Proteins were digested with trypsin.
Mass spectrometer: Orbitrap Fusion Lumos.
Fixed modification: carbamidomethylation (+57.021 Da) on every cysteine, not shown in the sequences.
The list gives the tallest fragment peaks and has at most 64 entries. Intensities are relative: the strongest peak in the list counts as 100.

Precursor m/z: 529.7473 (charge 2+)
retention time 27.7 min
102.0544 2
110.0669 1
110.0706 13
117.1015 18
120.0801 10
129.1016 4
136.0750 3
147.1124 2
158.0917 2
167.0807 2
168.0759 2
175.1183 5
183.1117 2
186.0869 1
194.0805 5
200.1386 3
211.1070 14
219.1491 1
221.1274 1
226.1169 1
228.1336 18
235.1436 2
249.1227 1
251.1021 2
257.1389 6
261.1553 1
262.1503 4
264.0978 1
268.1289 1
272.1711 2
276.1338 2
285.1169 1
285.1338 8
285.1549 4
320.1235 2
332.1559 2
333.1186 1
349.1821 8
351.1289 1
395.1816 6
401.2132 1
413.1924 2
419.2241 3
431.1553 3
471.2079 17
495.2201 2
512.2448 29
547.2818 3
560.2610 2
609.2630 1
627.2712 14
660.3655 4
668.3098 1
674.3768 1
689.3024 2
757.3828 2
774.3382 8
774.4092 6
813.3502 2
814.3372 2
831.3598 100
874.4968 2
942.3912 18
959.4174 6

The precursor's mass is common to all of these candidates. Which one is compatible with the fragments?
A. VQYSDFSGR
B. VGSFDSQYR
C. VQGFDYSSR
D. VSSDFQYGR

Selected: C, VQGFDYSSR. Tally of matched b and y ions: 5 for A, 3 for B, 10 for C and 2 for D.

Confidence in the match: very high, 99%
Peak annotations: 120.0801 -> imm F, 136.0750 -> imm Y, 158.0917 -> y1-NH3, 175.1183 -> y1, 186.0869 -> int(QG), 200.1386 -> a2, 211.1070 -> b2-NH3, 228.1336 -> b2, 251.1021 -> int(YS), 262.1503 -> y2, 268.1289 -> b3-NH3, 285.1549 -> b3, 320.1235 -> int(GFD), 332.1559 -> y3-NH3, 349.1821 -> y3, 471.2079 -> y8-H2O(2+), 495.2201 -> y4-NH3, 512.2448 -> y4, 609.2630 -> y5-H2O, 627.2712 -> y5, 774.3382 -> y6, 813.3502 -> y7-H2O, 814.3372 -> y7-NH3, 831.3598 -> y7, 942.3912 -> y8-NH3, 959.4174 -> y8
Probable second peptide in the scan: DGLNLQGTNK [z=2] - 147.1124 -> y1, 261.1553 -> y2, 419.2241 -> y4, 547.2818 -> y5, 660.3655 -> y6, 774.4092 -> y7